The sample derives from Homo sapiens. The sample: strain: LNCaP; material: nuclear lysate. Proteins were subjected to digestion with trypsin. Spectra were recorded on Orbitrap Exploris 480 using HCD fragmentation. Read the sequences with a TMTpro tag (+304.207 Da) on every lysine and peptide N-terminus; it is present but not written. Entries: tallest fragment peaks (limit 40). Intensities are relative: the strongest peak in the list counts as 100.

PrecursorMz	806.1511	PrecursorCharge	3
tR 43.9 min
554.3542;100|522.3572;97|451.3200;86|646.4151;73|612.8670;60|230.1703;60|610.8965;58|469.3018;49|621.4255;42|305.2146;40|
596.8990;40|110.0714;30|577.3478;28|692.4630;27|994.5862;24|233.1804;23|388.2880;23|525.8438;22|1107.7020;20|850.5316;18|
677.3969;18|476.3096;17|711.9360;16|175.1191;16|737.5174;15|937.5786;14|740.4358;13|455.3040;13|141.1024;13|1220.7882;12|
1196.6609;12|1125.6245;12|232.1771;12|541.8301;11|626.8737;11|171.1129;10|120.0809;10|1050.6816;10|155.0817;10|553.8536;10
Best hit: KAEIGIAMGSGTAVAK
Estimated confidence: 99%
Formula: C88[13C]21H189N21[15N]6O30S | Monoisotopic mass: 2415.4341 Da | Intensity explained: 63% | Backbone bonds with an ion: 12 of 15 | Residues the ladder does not order: A2-E3, G9-S10, G11-T12
Annotation:
y1 +K 451.3200
y2 +A 522.3572
y3 +V 621.4255
y4 +A 692.4630
y6 +GT 850.5316
y8 +GS 994.5862
y9 +M 1125.6245
y10 +A 1196.6609
b1 +K 737.5174
b3(2+) +AE 469.3018
b4 +I 1050.6816
b4(2+) 525.8438
b5 +G 1107.7020
b5(2+) 554.3542
b6 +I 1220.7882
b6(2+) 610.8965
b7(2+) +A 646.4151
b8(2+) +M 711.9360
int IG 171.1129
cleaved tag 305.2146